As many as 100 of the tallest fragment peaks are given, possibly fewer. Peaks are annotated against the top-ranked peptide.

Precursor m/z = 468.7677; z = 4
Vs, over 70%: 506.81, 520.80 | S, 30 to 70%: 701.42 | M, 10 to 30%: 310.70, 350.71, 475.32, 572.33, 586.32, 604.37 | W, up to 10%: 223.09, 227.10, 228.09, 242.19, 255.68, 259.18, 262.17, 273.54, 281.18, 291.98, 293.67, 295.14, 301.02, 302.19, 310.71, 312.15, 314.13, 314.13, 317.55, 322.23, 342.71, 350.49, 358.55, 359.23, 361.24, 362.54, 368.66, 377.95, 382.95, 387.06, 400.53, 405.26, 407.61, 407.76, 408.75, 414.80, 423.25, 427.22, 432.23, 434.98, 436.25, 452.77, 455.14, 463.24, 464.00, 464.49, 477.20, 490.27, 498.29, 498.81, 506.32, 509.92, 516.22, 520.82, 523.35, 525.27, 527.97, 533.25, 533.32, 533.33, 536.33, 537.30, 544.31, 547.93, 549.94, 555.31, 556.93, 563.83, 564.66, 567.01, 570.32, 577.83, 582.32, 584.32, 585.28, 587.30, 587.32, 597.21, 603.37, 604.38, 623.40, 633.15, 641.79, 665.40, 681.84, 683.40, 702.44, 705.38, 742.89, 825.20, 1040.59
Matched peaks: 242.19 a2, 302.19 b5-NH3++, 310.70 b5++, 314.13 internal PES, 350.71 b6-NH3++, 359.23 b6++, 407.76 b7++, 427.22 internal PESL, 475.32 y4, 506.32 b4-NH3, 520.80 b9++, 523.35 b4, 555.31 internal PESLK, 586.32 b10++, 603.37 b5-NH3, 604.37 y5, 683.40 y6-H2O, 701.42 y6, 742.89 b13++, 1040.59 b9
Interpretation: RLPRPPPPEMPESLKK [confident]
Formula: C84H142N24O22S; Intensity explained: 48%; Cleavages seen: 9 of 15; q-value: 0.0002; Residues the ladder does not order: R1-R4, P8-E9, L14-K16

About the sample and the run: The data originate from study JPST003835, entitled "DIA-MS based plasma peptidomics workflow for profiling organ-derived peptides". The sample was prepared from Mus musculus. Recorded for this sample: material: kidney; extract: endogenous peptide extract. Data were acquired on peptides that had not been treated with a protease. MS/MS acquired on timsTOF HT.